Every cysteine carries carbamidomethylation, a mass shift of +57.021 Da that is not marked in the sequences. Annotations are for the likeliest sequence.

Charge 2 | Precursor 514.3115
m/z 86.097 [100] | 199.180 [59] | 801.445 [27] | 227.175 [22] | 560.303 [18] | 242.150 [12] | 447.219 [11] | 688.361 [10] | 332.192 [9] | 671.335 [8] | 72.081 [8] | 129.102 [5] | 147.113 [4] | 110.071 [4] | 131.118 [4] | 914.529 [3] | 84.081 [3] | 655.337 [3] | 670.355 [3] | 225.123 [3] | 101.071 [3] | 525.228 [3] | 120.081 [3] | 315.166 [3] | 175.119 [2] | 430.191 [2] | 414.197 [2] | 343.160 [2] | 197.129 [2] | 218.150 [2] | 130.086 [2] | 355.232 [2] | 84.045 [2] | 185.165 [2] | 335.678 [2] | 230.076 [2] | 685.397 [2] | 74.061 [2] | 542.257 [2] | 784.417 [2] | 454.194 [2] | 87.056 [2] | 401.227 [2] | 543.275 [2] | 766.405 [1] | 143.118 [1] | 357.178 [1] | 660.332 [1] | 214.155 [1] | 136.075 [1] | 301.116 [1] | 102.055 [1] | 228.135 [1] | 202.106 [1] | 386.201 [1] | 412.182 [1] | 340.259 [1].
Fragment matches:
* 147.113 = y1 +K
* 218.150 = y2 +A
* 332.192 = y3 +N
* 447.219 = y4 +D
* 560.303 = y5 +I
* 688.361 = y6 +Q
* 801.445 = y7 +L
* 401.227 = y7^2
* 914.529 = y8 +I
* 227.175 = b2 +II
* 340.259 = b3 +L
* 129.102 = y1-18
* 130.086 = y1-17
* 315.166 = y3-17
* 430.191 = y4-17
* 543.275 = y5-17
* 670.355 = y6-18
* 671.335 = y6-17
* 335.678 = y6-18^2
* 784.417 = y7-17
* 199.180 = a2
* 214.155 = internal-LQ-28
* 230.076 = internal-DN
* 242.150 = internal-LQ
* 301.116 = internal-DNA
* 343.160 = internal-IDN
* 355.232 = internal-ILQ
* 357.178 = internal-QID
* 414.197 = internal-IDNA
* 84.045 = imm. Q-17
* 84.081 = imm. K-17
* 86.097 = imm. L/I
* 87.056 = imm. N
* 101.071 = imm. Q
Possible sequences: {"IILQIDNAK": "99%"}
Mods: none
Precursor error: +1.1 ppm
Explained intensity: 87%
Bond coverage: 8 of 8
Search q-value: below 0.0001
Protein: Keratin 97 (krt97, Q6DHU3)
Position in protein: 149-157
Protein's organism: Danio rerio
Observed mass: 1026.608 Da
Order not fixed by the main ion series: none

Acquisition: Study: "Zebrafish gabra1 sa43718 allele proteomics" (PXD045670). Species sampled: Danio rerio. The sample: material: whole brain homogenate. Digestion was done with trypsin. Run on Q Exactive.